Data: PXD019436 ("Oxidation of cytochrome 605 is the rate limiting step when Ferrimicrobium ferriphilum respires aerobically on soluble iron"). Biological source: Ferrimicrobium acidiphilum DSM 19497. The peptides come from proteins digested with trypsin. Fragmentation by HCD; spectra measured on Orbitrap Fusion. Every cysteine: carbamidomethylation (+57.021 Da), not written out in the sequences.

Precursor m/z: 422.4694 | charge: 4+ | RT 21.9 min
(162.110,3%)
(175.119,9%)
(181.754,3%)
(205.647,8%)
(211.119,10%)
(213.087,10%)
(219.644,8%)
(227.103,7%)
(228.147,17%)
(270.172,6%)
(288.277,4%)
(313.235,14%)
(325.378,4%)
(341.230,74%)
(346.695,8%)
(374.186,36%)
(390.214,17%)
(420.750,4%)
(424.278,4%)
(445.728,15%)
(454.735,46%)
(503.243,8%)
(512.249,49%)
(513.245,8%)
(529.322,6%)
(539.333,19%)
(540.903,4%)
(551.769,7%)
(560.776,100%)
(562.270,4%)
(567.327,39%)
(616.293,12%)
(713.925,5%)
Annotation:
175.119 y1
211.119 b2-NH3
213.087 PD internal
219.644 b4 2+
227.103 PE internal
228.147 b2
313.235 a3
341.230 b3
346.695 y5 2+
374.186 y9 3+
445.728 b8-H2O 2+
454.735 b8 2+
503.243 y8-H2O 2+
512.249 y8 2+
529.322 y4
539.333 a5
551.769 y9-H2O 2+
560.776 y9 2+
567.327 b5
616.293 y10-H2O 2+
Proposed sequence: ARIPEPDESYPTRR (confidence 99%)
Mods: none
Calculated mass: 1685.8485 Da
Error: -0.0 ppm
Intensity explained: 87%
Organism: Ferrimicrobium acidiphilum
Stretches of unproven order: A1-R2, D7-E8, P11-R13